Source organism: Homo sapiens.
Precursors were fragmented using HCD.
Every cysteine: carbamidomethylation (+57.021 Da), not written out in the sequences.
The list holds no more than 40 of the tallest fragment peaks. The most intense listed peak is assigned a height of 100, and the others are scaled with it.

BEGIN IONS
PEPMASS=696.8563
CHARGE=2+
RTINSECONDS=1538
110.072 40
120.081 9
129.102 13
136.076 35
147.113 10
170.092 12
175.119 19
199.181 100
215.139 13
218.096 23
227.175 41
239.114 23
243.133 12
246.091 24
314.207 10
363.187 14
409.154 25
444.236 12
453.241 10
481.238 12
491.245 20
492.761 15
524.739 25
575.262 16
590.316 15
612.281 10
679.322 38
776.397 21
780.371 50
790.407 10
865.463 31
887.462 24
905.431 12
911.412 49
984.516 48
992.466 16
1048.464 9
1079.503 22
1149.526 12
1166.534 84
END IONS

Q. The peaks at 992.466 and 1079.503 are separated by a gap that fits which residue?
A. Peak-to-peak difference 87.037; matches serine (S), residue mass 87.032.

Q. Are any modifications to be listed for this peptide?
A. The answer is no.

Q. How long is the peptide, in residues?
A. 12 residues in total.

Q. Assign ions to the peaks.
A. 147.113: y1 +K, 363.187: y3 +SE, 491.245: y4 +Q, 590.316: y5 +V, 776.397: y6 +W, 905.431: y7 +E, 992.466: y8 +S, 1079.503: y9 +S, 1166.534: y10 +S, 227.175: b2 +LL, 314.207: b3 +S, 129.102: y1-18, 575.262: y10-17^2, 199.181: a2

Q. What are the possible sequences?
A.
1. LLSSSEWVQSEK (almost certain)

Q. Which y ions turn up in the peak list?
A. y1, y3, y4, y5, y6, y7, y8, y9 and y10.